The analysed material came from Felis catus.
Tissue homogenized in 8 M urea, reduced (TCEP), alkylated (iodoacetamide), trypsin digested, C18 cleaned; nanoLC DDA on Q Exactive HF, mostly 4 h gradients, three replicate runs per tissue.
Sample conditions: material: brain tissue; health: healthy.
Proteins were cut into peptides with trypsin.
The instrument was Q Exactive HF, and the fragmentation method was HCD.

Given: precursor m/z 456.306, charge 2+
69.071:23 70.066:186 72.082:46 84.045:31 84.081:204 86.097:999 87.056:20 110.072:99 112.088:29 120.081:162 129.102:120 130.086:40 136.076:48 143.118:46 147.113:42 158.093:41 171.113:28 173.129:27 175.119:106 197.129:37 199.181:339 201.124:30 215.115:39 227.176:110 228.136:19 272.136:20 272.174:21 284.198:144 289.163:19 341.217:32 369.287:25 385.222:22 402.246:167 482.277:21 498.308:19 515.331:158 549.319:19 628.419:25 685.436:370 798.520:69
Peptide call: ILGILGLGR
Confidence in the match: 98%
Alternatives: -
Mods: none | Chemical formula: C42H78N12O10 | Source protein: D-3-phosphoglycerate dehydrogenase (PHGDH, A0ABI8A0S0) | Residues: 147-155 | Organism: Felis catus | Precursor neutral mass: 910.597 Da
Annotated peaks: 86.097 -> Imm-L/I; 112.088 -> Imm-R-NH3; 143.118 -> internal LG-CO; 158.093 -> y(1)-NH3; 171.113 -> internal LG; 175.119 -> y(1); 199.181 -> a(2); 215.115 -> y(2)-NH3; 227.176 -> b(2); 228.136 -> internal GLG; 284.198 -> b(3); 341.217 -> internal GILG; 385.222 -> y(4)-NH3; 402.246 -> y(4); 498.308 -> y(5)-NH3; 515.331 -> y(5); 628.419 -> y(6); 685.436 -> y(7); 798.520 -> y(8)